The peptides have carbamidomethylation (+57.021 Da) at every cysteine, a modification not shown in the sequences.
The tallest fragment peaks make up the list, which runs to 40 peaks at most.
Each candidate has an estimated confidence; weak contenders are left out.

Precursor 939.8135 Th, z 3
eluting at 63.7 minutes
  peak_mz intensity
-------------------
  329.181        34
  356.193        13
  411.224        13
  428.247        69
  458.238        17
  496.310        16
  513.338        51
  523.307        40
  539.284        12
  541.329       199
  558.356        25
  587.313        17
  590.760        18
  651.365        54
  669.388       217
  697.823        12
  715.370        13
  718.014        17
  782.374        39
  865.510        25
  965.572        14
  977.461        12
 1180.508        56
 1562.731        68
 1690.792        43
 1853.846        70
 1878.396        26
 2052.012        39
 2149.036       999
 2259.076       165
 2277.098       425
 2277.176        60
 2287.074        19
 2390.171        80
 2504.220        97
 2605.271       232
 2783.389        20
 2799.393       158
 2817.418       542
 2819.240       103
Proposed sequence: VITNIQPVVYQPATLPEHAQEGPCR, firm, 99%
Mods: only the fixed ones
Elemental formula: C124H197N35O38S
Bond coverage: 11 of 24
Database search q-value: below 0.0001
Annotation: 2149.036 (y19), 2817.418 (parent), 2277.098 (y20), 2605.271 (y23), 669.388 (b6), 541.329 (b5), 2259.076 (y20-H2O), 2504.220 (y22), 2390.171 (y21), 1853.846 (y16), 428.247 (b4), 1562.731 (y14), 1180.508 (y10), 513.338 (a5), 1690.792 (y15), 329.181 (int ITN), 865.510 (b8), 590.760 (y10^2), 587.313 (int PVVYQ), 411.224 (b4-NH3), 356.193 (int NIQ), 697.823 (y12^2)

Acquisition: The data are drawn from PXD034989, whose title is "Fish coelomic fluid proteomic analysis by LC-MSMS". The peptides result from digestion with trypsin. Instrument of acquisition: timsTOF Pro.